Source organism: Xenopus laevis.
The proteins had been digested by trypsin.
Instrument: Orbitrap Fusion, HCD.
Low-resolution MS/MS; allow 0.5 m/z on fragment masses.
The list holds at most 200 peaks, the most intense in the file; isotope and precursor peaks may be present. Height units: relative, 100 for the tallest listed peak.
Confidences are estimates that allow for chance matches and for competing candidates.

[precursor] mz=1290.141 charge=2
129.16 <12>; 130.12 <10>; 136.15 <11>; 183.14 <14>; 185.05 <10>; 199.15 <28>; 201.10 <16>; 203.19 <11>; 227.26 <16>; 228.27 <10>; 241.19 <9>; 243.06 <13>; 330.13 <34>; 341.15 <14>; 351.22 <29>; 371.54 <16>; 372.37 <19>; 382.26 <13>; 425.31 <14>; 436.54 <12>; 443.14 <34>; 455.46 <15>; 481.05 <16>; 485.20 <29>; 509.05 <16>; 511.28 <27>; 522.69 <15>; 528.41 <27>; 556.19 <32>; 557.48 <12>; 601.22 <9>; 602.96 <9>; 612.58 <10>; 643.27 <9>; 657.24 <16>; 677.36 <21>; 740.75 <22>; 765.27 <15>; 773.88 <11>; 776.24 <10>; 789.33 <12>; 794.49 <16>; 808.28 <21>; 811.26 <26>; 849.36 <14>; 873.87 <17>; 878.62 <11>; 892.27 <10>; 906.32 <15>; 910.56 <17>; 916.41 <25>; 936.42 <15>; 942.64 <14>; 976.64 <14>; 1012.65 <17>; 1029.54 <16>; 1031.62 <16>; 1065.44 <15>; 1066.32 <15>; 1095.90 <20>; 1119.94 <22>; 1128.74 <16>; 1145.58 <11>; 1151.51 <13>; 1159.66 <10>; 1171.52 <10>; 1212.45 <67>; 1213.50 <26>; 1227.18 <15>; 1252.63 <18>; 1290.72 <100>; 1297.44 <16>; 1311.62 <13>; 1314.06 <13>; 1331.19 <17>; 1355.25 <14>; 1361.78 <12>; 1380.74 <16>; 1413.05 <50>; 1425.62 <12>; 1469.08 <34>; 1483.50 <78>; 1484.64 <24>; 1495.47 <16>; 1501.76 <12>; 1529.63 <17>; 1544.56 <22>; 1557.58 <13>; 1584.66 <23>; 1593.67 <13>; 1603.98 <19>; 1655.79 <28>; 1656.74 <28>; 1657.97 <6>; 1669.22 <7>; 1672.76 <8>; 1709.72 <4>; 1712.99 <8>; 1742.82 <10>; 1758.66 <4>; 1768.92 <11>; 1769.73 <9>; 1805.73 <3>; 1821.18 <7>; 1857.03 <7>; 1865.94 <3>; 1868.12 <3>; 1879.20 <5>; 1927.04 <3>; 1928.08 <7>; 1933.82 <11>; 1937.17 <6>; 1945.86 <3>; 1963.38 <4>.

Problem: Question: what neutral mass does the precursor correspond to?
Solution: A neutral mass of 2578.267 Da follows from (m/z − 1.00728) × 2.

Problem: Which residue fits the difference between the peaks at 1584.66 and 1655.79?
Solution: Spacing 71.13 -> alanine (A), residue mass 71.04.

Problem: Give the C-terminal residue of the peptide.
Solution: It is lysine (K).

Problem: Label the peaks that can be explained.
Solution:
y6: 677.36
y7: 808.28
y8: 936.42
y9: 1065.44
y10: 1212.45
y11: 1311.62
y13: 1483.50
y14: 1584.66
y15: 1655.79
y16: 1768.92
y18: 1927.04
y19²⁺: 1012.65
b2: 227.26
b4: 485.20
b5: 556.19
b8: 811.26
y1-H2O: 129.16
b9-H2O: 906.32
a2: 199.15
y10 M+1: 1213.50
y13 M+1: 1484.64
y15 M+1: 1656.74
y16 M+1: 1769.73

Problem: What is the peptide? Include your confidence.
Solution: IIEEAPASIATATVFEQMEQCAVK, 99%

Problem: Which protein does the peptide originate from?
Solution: acetyl-CoA carboxylase (acaca.S, A0A1L8H7I7), residues 387 to 410.

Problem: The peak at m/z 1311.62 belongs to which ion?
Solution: That peak, m/z 1311.62, is y11: the last 11 residues (VFEQMEQCAVK), charge 1+.

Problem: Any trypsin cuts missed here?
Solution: Zero missed sites.